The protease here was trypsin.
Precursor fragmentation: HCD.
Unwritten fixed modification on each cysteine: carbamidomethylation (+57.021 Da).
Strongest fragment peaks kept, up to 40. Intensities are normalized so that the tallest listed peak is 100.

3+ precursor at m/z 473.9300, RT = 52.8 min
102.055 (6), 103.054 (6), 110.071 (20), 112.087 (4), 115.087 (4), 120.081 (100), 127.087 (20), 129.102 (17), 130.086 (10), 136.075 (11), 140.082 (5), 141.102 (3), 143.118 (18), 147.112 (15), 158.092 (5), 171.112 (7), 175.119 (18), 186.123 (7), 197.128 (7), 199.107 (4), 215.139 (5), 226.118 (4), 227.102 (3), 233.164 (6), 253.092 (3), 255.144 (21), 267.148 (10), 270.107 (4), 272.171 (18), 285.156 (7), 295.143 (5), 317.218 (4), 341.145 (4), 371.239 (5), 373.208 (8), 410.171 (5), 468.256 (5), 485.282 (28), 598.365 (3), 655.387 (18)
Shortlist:
  FFDK(+43.01)AIGINVPR (90%)
Chemical formula: C66H102N18O17 | Calculated monoisotopic mass: 1418.7670 Da | Precursor mass error: +0.8 ppm | Intensity explained: 64% | Cleavages seen: 8 of 11 | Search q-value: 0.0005 | Measured neutral mass: 1418.768 Da
Peak assignments:
102.055 6 ?
103.054 6 ?
110.071 20 ?
112.087 4 R-NH3 immonium
115.087 4 ?
120.081 100 F immonium
127.087 20 ?
129.102 17 ?
130.086 10 ?
136.075 11 ?
140.082 5 ?
141.102 3 ?
143.118 18 int(IG-CO)
147.112 15 ?
158.092 5 y1-NH3
171.112 7 int(IG)
175.119 18 y1
186.123 7 y3^2
197.128 7 int(VP)
199.107 4 ?
215.139 5 ?
226.118 4 ?
227.102 3 ?
233.164 6 ?
253.092 3 ?
255.144 21 y2-NH3
267.148 10 a2
270.107 4 ?
272.171 18 y2
285.156 7 int(GIN)
295.143 5 b2
317.218 4 ?
341.145 4 ?
371.239 5 y3
373.208 8 ?
410.171 5 b3
468.256 5 b8^2
485.282 28 y4
598.365 3 y5
655.387 18 y6